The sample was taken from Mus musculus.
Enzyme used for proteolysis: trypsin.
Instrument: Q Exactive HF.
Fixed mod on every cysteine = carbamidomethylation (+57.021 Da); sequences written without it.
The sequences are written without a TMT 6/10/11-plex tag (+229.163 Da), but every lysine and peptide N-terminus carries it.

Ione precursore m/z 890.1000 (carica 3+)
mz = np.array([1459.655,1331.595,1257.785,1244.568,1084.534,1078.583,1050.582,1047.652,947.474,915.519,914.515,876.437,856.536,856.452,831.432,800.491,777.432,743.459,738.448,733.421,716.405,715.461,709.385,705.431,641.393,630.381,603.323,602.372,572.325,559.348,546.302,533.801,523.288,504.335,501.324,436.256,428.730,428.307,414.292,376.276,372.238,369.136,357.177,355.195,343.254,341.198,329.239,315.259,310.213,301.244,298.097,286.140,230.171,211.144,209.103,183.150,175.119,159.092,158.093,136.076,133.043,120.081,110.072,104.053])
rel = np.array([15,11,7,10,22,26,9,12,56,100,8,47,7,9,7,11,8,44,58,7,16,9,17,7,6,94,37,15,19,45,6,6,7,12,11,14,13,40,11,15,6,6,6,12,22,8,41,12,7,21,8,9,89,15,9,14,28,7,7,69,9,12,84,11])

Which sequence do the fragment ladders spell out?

Converting the precursor at m/z 890.1000 (3+) to neutral mass gives 2667.278 Da.

y ions, from the C-terminus, starting at water plus a proton (19.018):
y1 175.119: +156.101 = R
y 546.302: +371.183 = unidentified residues
y 603.323: +57.021 = G
y 716.405: +113.082 = L/I
y 876.437: +160.032 = C(+57.02)
y 947.474: +71.037 = A
y 1084.534: +137.060 = H
y 1244.568: +160.034 = C(+57.02)
y 1331.595: +87.027 = S
y 1459.655: +128.060 = a gap that may be Q, or A + G (this step gives no order)
Spacing between the final y ion and MH+: 1208.63 = unidentified residues

b ions read from the N-terminal end; the starting point is a proton (1.007):
b1 329.239: +328.232 = V with the terminal +229.16
b2 428.307: +99.068 = V
b3 559.348: +131.041 = M
b4 630.381: +71.033 = A
b6 800.491: +170.110 = a gap that may be A + V, or G + L/I (this step gives no order)
b7 915.519: +115.028 = D
b8 1078.583: +163.064 = Y

Joining the ladders at b 1078.583 and y 1459.655: 131.05 = M

These steps get as far as VVMA<170.110>DYM<128.060>SCHACLG<371.183>R, leaving the gaps open. Read L as L or I.

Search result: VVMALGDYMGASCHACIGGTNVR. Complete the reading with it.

- LG: calculated 170.106, observed 170.110
- GA: calculated 128.059, observed 128.060
- GTNV: calculated 371.180, observed 371.183
Total: 2667.259 Da calculated, 2667.278 Da from the precursor.

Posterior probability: 99%
Explained peaks: y1 = 175.119, y5 = 546.302, y6 = 603.323, y7 = 716.405, y8 = 876.437, y9 = 947.474, y10 = 1084.534, y11 = 1244.568, y12 = 1331.595, y14 = 1459.655, b1 = 329.239, b2 = 428.307, b3 = 559.348, b4 = 630.381, b6 = 800.491, b7 = 915.519, b8 = 1078.583, y1-NH3 = 158.093, a1 = 301.244, a8 = 1050.582, internal-HA = 209.103, internal-LGD = 286.140, internal-CH = 298.097, internal-ALGD = 357.177, internal-CHA = 369.136, M immonium = 104.053, H immonium = 110.072, C(cam) immonium = 133.043, Y immonium = 136.076, tag ion = 230.171